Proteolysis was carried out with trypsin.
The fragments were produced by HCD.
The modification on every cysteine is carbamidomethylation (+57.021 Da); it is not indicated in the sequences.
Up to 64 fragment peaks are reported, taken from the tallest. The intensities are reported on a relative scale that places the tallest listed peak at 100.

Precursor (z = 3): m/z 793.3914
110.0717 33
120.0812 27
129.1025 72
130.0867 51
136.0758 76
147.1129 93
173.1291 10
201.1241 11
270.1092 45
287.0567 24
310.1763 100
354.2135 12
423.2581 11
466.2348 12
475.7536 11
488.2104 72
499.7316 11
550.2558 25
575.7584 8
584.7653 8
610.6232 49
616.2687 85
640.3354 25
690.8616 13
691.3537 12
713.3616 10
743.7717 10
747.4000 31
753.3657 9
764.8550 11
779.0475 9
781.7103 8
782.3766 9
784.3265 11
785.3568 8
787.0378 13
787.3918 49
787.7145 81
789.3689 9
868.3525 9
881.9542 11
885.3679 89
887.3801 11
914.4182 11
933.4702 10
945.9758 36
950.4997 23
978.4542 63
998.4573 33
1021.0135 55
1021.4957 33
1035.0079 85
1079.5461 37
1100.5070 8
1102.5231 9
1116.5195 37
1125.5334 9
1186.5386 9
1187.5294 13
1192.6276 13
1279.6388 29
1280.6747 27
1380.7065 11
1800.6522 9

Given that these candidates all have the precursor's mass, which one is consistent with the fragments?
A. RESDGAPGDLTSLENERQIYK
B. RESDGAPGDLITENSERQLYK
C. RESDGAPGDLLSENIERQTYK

Best fit: A
Matched b and y ions by option: 26 for A, 18 for B and 14 for C.

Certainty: 0.99
Peak identities: 310.1763 = y2; 147.1129 = y1; 885.3679 = b9; 616.2687 = b6; 1035.0079 = b19²⁺; 787.7145 = precursor-NH3³⁺; 136.0758 = immonium Y; 129.1025 = y1-H2O; 488.2104 = b4; 978.4542 = b18²⁺; 130.0867 = y1-NH3; 787.3918 = precursor-H2O³⁺; 270.1092 = internal PGD; 1116.5195 = b20²⁺; 1079.5461 = y8; 945.9758 = y17²⁺; 998.4573 = b10; 747.4000 = y12²⁺; 1279.6388 = y10; 550.2558 = b11²⁺; 640.3354 = y10²⁺; 950.4997 = y7; 690.8616 = y11²⁺; 1192.6276 = y9; 354.2135 = y5²⁺; 914.4182 = b17²⁺; 475.7536 = y7²⁺; 423.2581 = y3; 1380.7065 = y11; 201.1241 = internal SL; 499.7316 = b10²⁺; 881.9542 = y15²⁺; 933.4702 = y7-NH3; 173.1291 = internal SL-CO; 868.3525 = b9-NH3; 1186.5386 = b12; 1102.5231 = y20-H2O²⁺; 584.7653 = b12-H2O²⁺